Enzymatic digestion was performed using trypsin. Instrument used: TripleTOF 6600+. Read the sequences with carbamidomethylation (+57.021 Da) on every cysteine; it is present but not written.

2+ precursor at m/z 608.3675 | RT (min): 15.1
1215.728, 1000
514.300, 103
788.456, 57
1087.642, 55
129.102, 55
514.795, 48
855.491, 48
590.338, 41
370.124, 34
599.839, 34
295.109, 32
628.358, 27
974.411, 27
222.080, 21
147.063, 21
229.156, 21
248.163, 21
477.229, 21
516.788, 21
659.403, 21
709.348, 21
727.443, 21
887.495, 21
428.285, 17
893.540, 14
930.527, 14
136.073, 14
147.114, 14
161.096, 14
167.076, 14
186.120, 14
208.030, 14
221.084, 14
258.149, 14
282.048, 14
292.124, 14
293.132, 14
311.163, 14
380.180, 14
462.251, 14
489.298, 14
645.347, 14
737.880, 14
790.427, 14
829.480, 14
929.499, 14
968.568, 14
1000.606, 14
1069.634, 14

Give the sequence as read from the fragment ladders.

A precursor at m/z 608.3675 with charge 2+ means a neutral mass of 1214.720 Da.

y-ion ladder, read starting at the C-terminus, from H2O plus a proton (19.018):
y1 147.114: +128.096 = K
y2 248.163: +101.049 = T
y4 489.298: +241.135 = maybe L/I + Q; order not shown
y6 659.403: +170.105 = maybe A + V, or G + L/I; order not shown
y7 788.456: +129.053 = E
y9 1000.606: +212.150 = maybe L/I + V; order not shown
y10 1087.642: +87.036 = S
Final y -> MH+: 128.09 = K

From the N-terminus, the b series, with one proton (1.007) as its origin:
b? 428.285: +427.278 = residues left unassigned
b? 628.358: +200.073 = maybe A + E; order not shown
b? 727.443: +99.085 = V
b? 855.491: +128.048 = Q
b? 968.568: +113.077 = L/I
b? 1069.634: +101.066 = T
Whole peptide (MH+, less water) minus the last b ion: 128.08 = K

b 628.358 plus y 659.403 differs from the neutral mass plus two protons by 71.03 = A

These steps get as far as KS[212.150 Da]EAVQLTK, leaving the gaps open. Each L may be isoleucine.

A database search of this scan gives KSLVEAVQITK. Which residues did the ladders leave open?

LV weighs 212.152, for the gap of 212.150.
Total: 1214.723 Da calculated, 1214.720 Da from the precursor.

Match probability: 99%
Peak annotations: y1 +K 147.114, y2 +T 248.163, y4 +QI 489.298, y6 +AV 659.403, y7 +E 788.456, y9 +LV 1000.606, y10 +S 1087.642, b4 428.285, b6 +EA 628.358, b7 +V 727.443, b8 +Q 855.491, b9 +I 968.568, b10 +T 1069.634, y1-H2O 129.102, p 1215.728